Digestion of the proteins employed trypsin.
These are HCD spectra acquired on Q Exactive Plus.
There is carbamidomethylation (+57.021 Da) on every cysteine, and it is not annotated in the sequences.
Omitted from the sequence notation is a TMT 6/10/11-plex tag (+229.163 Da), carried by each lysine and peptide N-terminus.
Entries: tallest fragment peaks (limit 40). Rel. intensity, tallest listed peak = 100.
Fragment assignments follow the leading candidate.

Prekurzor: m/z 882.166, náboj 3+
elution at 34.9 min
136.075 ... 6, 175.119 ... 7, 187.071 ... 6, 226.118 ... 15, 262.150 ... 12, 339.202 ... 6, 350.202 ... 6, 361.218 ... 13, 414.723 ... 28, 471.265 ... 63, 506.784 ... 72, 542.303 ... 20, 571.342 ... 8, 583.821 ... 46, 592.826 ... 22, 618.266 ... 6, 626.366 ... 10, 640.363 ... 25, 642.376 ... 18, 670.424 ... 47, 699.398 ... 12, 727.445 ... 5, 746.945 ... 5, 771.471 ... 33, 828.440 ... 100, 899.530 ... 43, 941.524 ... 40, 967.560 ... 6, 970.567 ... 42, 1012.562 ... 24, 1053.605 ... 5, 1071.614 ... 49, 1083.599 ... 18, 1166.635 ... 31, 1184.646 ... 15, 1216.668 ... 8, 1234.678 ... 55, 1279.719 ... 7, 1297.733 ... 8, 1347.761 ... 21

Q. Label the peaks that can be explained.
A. 175.119: y_1+ +R; 262.150: y_2+ +S; 361.218: y_3+ +V; 670.424: y_6+ +PLV; 771.471: y_7+ +T; 899.530: y_8+ +Q; 970.567: y_9+ +A; 1071.614: y_10+ +T; 1234.678: y_11+ +Y; 1347.761: y_12+ +I; 571.342: b_3+ +VNQ; 642.376: b_4+ +A; 699.398: b_5+ +G; 828.440: b_6+ +E; 941.524: b_7+ +L; 1012.562: b_8+ +A; 1083.599: b_9+ +A; 1184.646: b_10+ +T; 1297.733: b_11+ +L; 1053.605: y_10-H2O+; 1216.668: y_11-H2O+; 1166.635: b_10-H2O+; 1279.719: b_11-H2O+; 187.071: internal GE; 136.075: imm(Y)

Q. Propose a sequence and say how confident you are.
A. VNQAGELAATLIYTAQTPLVVSR
P(correct): 0.99

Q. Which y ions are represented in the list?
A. y1, y2, y3, y6, y7, y8, y9, y10, y11 and y12.

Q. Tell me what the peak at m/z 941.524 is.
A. The signal at m/z 941.524 is annotated b_7+: the first 7 residues (VNQAGEL), charge 1+.

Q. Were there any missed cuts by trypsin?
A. Count: 0.

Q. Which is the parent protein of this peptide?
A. 5-demethoxyubiquinone hydroxylase, mitochondrial (COQ7, G0S9I3, Chaetomium thermophilum), residues 86 to 108.